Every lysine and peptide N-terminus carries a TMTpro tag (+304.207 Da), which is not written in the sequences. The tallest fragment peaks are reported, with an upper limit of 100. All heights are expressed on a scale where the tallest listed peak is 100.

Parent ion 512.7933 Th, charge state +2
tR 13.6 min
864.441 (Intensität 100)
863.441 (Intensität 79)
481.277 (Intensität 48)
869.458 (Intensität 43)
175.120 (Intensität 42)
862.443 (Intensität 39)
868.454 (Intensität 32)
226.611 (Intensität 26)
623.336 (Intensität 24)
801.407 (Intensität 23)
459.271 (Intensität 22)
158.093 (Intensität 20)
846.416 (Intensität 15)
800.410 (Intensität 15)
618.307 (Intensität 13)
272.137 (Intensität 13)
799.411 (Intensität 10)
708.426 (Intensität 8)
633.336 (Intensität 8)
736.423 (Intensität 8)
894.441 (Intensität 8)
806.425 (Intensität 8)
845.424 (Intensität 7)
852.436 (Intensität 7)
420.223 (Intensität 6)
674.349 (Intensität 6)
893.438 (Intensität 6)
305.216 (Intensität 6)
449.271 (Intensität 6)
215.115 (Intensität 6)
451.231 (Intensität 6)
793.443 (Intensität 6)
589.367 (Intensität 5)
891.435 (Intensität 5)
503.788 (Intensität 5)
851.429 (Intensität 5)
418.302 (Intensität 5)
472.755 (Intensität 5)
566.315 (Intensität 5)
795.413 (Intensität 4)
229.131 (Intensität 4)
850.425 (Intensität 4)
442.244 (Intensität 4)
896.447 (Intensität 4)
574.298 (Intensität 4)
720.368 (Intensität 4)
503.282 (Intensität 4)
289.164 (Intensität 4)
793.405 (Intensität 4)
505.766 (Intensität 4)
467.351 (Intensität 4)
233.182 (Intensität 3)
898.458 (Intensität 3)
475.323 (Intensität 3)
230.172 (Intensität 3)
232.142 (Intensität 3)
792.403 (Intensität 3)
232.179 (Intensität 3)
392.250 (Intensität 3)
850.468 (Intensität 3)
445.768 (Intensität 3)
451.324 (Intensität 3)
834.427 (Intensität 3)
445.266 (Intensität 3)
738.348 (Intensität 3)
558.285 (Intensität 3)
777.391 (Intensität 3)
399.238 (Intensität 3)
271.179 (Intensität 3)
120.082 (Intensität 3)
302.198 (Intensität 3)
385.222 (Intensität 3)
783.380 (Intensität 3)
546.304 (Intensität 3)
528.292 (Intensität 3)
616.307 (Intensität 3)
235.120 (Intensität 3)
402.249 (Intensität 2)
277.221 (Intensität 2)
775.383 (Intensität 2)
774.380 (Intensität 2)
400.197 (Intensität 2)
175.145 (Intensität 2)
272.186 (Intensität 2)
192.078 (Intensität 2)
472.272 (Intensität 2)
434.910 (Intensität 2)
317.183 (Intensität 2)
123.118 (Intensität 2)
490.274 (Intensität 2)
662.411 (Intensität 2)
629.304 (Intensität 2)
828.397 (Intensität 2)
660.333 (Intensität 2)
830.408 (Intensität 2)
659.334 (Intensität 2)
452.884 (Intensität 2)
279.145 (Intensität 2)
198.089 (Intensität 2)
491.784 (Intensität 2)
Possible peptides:
1) SSSGLGGR | 99%
PTMs: only the fixed ones
Formula: C35[13C]7H74N12[15N]2O15
Calculated monoisotopic mass: 1023.5634 Da
Error: +8.5 ppm
Intensity explained: 23%
Backbone bonds with an ion: 7 of 7
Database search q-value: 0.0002
Protein match: RNA-binding motif protein, X chromosome (Rbmx, Q9WV02)
Residues: 173-180
Taxon: Mus musculus
Fragment ions: y1 = 175.120, y2 = 232.142, y3 = 289.164, y4 = 402.249, y5 = 459.271, y6 = 546.304, y7 = 633.336, b1 = 392.250, b3 = 566.315, b4 = 623.336, b5 = 736.423, b6 = 793.443, b7 = 850.468, y1-NH3 = 158.093, y2-NH3 = 215.115, y3-NH3 = 272.137, y4-NH3 = 385.222, y5-NH3 = 442.244, y6-H2O = 528.292, y7-NH3 = 616.307, a5 = 708.426, precursor-H2O++ = 503.788, whole tag = 305.216

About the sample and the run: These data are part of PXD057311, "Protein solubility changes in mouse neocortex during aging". Sample source (organism): Mus musculus. Neocortex tissue fractions run on short gels, in-gel trypsin digestion, TMT 18-plex labelling, pooling, basic pH reverse phase fractionation, nano C18 LC-MS/MS (90 min gradient) in data-dependent HCD mode on an Orbitrap. Experimental condition: run type: fraction series; material: neocortex; fraction: basic pH fraction 54. The peptides result from digestion with trypsin. The fragmentation method was HCD, and the measurements were made on Orbitrap Exploris 480.